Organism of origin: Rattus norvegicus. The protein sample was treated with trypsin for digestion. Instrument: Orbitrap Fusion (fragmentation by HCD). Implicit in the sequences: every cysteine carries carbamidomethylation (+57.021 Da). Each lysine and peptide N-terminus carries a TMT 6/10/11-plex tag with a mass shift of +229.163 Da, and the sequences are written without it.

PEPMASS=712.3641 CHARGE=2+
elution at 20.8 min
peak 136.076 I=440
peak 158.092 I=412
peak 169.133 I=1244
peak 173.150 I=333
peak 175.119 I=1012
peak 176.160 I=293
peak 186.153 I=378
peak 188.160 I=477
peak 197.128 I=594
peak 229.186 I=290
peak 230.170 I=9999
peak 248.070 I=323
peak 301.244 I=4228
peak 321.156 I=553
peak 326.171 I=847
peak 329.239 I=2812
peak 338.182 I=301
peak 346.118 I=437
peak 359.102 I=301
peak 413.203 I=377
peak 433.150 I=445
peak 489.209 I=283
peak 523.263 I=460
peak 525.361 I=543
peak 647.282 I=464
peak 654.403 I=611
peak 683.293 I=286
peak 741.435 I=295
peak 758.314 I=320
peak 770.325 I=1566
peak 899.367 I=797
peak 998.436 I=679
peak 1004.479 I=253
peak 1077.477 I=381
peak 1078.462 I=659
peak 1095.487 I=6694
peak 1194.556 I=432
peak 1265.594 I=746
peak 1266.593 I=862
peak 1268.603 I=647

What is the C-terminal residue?
Arginine [R].

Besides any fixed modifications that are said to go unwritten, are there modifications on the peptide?
No.

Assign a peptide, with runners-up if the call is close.
VPVESCGQYR
ID confidence: firm, 99%

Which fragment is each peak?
[(175.12, "y1 +R"), (338.18, "y2 +Y"), (523.26, "y4 +GQ"), (683.29, "y5 +C"), (770.33, "y6 +S"), (899.37, "y7 +E"), (998.44, "y8 +V"), (1095.49, "y9 +P"), (329.24, "b1 +V"), (525.36, "b3 +PV"), (654.40, "b4 +E"), (741.44, "b5 +S"), (158.09, "y1-NH3"), (321.16, "y2-NH3"), (1077.48, "y9-H2O"), (1078.46, "y9-NH3"), (301.24, "a1"), (169.13, "int. PV-CO"), (197.13, "int. PV"), (248.07, "int. SC"), (326.17, "int. PVE"), (346.12, "int. CGQ"), (413.20, "int. PVES"), (433.15, "int. SCGQ"), (136.08, "imm Y"), (230.17, "intact tag")]

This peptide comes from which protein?
Plexin-A4 (Plxna4, D3ZES7), residues 504 to 513.